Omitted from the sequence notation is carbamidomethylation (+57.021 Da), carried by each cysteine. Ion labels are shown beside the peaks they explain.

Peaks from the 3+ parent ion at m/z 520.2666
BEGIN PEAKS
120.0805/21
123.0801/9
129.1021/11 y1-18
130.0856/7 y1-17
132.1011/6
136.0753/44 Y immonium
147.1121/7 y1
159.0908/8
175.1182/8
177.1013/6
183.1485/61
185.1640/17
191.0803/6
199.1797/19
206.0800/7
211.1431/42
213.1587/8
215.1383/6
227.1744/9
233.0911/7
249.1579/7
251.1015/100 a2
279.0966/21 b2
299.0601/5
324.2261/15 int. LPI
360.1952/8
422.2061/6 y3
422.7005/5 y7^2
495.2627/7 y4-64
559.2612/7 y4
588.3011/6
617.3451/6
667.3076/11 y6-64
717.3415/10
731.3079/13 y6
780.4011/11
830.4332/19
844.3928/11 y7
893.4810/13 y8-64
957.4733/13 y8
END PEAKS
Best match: DYLPILLGDHM[+15.9949]QK
Confidence in the match: 99%
Alternatives: n/a
Mods: oxidation on M11; Chemical formula: C70H111N17O21S; Explained intensity: 49%; Bonds covered: 7 of 12; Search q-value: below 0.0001; From protein: Lactoperoxidase (LPO, P22079); Protein's organism: Homo sapiens; Stretches of unproven order: D1-Y2, L3-I5, G8-D9, M11-Q12

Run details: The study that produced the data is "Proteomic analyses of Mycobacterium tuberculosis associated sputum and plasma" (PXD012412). Species listed for the study: Mycobacterium tuberculosis and Homo sapiens. Sample details: extract: FASP tryptic digest. Proteins were digested with trypsin. Recorded with HCD fragmentation (instrument: Q Exactive).